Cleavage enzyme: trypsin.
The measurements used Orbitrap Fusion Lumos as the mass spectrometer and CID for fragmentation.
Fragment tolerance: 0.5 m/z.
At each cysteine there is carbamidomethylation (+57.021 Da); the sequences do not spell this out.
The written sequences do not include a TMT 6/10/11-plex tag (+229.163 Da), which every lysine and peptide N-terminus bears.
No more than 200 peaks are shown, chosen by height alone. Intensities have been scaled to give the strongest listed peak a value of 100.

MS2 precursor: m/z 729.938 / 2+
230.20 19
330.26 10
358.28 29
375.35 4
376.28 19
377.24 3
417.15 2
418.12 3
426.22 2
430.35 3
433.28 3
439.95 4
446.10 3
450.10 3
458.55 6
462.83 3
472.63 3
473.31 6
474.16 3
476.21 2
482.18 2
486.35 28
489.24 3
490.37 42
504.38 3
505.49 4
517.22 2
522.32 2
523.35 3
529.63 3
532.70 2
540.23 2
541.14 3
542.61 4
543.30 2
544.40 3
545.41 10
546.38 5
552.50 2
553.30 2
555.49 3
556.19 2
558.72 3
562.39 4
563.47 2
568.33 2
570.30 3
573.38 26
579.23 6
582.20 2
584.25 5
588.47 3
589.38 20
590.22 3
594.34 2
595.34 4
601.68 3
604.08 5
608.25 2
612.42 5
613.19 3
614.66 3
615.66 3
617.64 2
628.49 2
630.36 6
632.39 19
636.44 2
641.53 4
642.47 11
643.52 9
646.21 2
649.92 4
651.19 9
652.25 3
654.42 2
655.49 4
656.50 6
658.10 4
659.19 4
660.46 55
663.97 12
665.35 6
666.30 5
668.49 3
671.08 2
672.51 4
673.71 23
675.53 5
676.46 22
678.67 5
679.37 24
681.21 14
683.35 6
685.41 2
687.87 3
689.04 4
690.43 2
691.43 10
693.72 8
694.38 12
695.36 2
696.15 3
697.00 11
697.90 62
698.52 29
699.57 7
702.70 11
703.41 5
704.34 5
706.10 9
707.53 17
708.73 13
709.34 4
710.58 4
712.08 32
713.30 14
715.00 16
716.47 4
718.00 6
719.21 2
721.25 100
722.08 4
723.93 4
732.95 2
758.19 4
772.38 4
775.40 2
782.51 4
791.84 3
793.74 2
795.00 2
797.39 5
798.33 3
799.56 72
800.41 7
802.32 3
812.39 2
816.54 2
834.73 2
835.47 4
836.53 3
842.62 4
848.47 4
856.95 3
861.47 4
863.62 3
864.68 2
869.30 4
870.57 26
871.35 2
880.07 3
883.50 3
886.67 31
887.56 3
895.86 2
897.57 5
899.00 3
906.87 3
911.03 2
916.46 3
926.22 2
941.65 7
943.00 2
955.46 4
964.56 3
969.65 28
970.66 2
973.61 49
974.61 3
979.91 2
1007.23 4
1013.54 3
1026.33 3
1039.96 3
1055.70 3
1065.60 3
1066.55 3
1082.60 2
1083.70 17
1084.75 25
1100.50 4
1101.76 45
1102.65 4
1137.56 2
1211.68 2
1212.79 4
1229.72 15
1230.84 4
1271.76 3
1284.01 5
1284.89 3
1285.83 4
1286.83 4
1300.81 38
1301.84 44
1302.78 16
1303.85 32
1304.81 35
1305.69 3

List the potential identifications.
QQSSPLVNK
Estimated confidence: very strong
Not ruled out: none

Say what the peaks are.
330.26 [a1] | 358.28 [b1] | 376.28 [y1] | 377.24 [y1 isotope] | 486.35 [b2] | 490.37 [y2] | 545.41 [a3] | 573.38 [b3] | 589.38 [y3] | 590.22 [y3 isotope] | 632.39 [a4] | 642.47 [b4-H2O] | 660.46 [b4] | 721.25 [precursor-H2O++] | 799.56 [y5] | 800.41 [y5 isotope] | 870.57 [b6] | 886.67 [y6] | 887.56 [y6 isotope] | 969.65 [b7] | 970.66 [b7 isotope] | 973.61 [y7] | 974.61 [y7 isotope] | 1065.60 [b8-H2O] | 1083.70 [b8] | 1084.75 [y8-NH3] | 1101.76 [y8] | 1102.65 [y8 isotope]

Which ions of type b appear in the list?
b1, b2, b3, b4, b6, b7 and b8.

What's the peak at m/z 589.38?
The ion at m/z 589.38 is y3, corresponding to the last 3 residues (VNK), charge 1+.

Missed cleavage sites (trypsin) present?
Missed cleavages: none.

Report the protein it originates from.
G patch domain-containing protein 1 (GPATCH1, Q9BRR8), residues 712 to 720.